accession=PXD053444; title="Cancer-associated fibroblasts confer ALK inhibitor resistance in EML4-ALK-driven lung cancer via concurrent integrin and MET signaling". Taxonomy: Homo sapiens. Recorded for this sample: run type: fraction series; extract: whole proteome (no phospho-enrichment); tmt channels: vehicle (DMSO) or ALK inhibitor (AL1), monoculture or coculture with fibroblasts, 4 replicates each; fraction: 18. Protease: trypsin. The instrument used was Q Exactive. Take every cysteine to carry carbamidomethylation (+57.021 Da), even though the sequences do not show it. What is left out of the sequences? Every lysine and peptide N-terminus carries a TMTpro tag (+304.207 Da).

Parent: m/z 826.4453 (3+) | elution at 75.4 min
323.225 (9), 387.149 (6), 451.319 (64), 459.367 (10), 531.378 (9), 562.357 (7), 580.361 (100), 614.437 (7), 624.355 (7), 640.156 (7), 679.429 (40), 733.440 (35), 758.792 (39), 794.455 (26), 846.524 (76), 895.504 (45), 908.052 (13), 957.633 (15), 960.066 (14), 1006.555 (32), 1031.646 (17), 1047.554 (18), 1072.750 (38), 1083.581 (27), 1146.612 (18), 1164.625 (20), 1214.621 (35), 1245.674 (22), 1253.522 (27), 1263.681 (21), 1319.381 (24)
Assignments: 451.319 y1, 580.361 y2, 679.429 y3, 794.455 y4, 895.504 y5, 1083.581 y7, 1214.621 y8, 531.378 b2, 733.440 b4, 846.524 b5, 1006.555 b6, 1164.625 b8, 1263.681 b9, 1146.612 b8-18, 1245.674 b9-18
Peptide call: LLSDLCGTVMSTTDVEK (firm, 99%)
Mods: only the fixed ones; Formula: C93[13C]14H183N21[15N]4O36S2; Calculated monoisotopic mass: 2476.3050 Da; Precursor mass error: +3.7 ppm; Intensity explained: 69%; Protein match: Programmed cell death protein 4 (PDCD4, Q53EL6); Position in protein: 222-238; Protein's organism: Homo sapiens